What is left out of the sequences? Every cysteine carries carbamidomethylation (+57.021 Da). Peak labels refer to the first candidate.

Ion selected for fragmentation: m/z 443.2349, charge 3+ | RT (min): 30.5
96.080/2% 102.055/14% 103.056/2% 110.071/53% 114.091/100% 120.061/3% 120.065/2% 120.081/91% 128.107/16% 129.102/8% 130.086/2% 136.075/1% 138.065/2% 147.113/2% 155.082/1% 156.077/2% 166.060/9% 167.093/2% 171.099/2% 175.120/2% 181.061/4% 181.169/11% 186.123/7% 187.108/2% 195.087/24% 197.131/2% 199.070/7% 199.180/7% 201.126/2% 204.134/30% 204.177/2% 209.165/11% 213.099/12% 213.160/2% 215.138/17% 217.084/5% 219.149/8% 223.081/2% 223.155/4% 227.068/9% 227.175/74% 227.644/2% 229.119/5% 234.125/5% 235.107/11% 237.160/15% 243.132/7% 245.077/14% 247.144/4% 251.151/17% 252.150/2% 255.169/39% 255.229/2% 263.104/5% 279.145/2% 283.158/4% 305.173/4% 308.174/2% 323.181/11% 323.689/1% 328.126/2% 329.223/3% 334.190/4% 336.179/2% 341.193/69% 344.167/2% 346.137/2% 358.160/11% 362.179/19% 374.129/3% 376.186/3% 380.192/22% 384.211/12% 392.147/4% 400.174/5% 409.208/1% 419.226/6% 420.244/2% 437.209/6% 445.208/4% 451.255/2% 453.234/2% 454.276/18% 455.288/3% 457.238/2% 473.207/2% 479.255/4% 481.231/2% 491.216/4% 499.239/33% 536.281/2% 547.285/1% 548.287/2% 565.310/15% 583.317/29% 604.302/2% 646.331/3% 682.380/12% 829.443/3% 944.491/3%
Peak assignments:
147.113 → y1 +K
204.134 → y2 +G
341.193 → y3 +H
171.099 → y3^2
454.276 → y4 +I
227.644 → y4^2
583.317 → y5 +E
682.380 → y6 +V
829.443 → y7 +F
944.491 → y8 +D
255.169 → b2 +[+42.0106]-VL
384.211 → b3 +E
499.239 → b4 +D
129.102 → y1-H2O
130.086 → y1-NH3
186.123 → y2-H2O
187.108 → y2-NH3
323.181 → y3-H2O
565.310 → y5-H2O
283.158 → y5-H2O^2
237.160 → b2-H2O
481.231 → b4-H2O
114.091 → a1
227.175 → a2
167.093 → int HG-CO
195.087 → int HG
215.138 → int LE-CO
219.149 → int FV-CO
223.155 → int IH-CO
229.119 → int VE
235.107 → int DF-CO
243.132 → int LE
245.077 → int ED
247.144 → int FV
251.151 → int IH
263.104 → int DF
358.160 → int LED
362.179 → int EIH-H2O
376.186 → int FVE
380.192 → int EIH
392.147 → int EDF
491.216 → int EDFV
102.055 → imm E
110.071 → imm H
120.081 → imm F
Candidate: [+42.0106]-VLEDFVEIHGK (prob. 0.85)
Modified residues: acetylation on the N-terminus
Error: +0.7 ppm
Intensity explained: 81%
Backbone bonds with an ion: 9 of 10
Protein match: Alpha-crystallin A chain (Cryaa, P24622)
Species: Mus musculus
Stretches of unproven order: V1-L2

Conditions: Species: Mus musculus. The peptides result from digestion with trypsin. Note that the data were acquired on LTQ Orbitrap Velos with HCD fragmentation.